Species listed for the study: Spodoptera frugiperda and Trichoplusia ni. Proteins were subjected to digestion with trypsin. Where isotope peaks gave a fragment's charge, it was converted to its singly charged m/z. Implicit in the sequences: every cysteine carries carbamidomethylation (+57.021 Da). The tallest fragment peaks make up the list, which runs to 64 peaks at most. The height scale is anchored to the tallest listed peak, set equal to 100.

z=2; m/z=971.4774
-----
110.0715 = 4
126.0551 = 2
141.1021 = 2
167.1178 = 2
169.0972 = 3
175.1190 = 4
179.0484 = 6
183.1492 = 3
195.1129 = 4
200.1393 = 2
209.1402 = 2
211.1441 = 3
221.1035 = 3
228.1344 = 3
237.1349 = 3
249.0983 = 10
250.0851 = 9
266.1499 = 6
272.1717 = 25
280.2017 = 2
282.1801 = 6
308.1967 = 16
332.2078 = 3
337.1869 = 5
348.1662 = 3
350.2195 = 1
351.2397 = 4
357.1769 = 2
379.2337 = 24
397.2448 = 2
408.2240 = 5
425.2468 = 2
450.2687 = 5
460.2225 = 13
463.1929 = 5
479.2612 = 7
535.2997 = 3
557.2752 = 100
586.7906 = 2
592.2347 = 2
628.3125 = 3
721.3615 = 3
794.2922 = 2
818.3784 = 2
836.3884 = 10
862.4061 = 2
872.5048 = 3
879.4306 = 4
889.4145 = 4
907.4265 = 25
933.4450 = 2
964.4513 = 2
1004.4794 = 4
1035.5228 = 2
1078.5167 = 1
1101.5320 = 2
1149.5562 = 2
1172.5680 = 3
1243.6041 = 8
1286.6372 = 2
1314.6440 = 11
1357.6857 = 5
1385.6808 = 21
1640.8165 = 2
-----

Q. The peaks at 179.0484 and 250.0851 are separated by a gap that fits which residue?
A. The two peaks differ by 71.0367; this matches alanine (A), residue mass 71.0371.

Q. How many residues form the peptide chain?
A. A total of 21 residues.

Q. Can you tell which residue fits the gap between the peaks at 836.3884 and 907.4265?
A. The difference is 71.0381, which corresponds to alanine (A), residue mass 71.0371.

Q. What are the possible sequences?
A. HVLGGAGEDAPPAAAAPPLAC 0.99

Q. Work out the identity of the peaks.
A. y1 +C = 179.0484 | y2 +A = 250.0851 | y4 +PL = 460.2225 | y5 +P = 557.2752 | y6 +A = 628.3125 | y11 = 1035.5228 | b2 +HV = 237.1349 | b3 +L = 350.2195 | b6 +GGA = 535.2997 | b8 +GE = 721.3615 | b9 +D = 836.3884 | b10 +A = 907.4265 | b11 +P = 1004.4794 | b12 +P = 1101.5320 | b13 +A = 1172.5680 | b13^2 = 586.7906 | b14 +A = 1243.6041 | b15 +A = 1314.6440 | b16 +A = 1385.6808 | b3-H2O = 332.2078 | b9-H2O = 818.3784 | b10-H2O = 889.4145 | a2 = 209.1402 | a10 = 879.4306 | a16 = 1357.6857 | int(AP-CO) = 141.1021 | int(PP-CO) = 167.1178 | int(AP) = 169.0972 | int(PL-CO) = 183.1492 | int(PP) = 195.1129 | int(PL) = 211.1441 | int(LGG) = 228.1344 | int(APP) = 266.1499 | int(PLA) = 282.1801 | int(PPL) = 308.1967 | int(APPA) = 337.1869 | int(APPL) = 379.2337 | int(PPAAA) = 408.2240 | int(PPAAAA) = 479.2612 | imm. H = 110.0715

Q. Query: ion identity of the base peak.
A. The signal at m/z 557.2752 is annotated y5: the last 5 residues (PPLAC), charge 1+.

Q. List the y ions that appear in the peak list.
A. y1, y2, y4, y5, y6 and y11.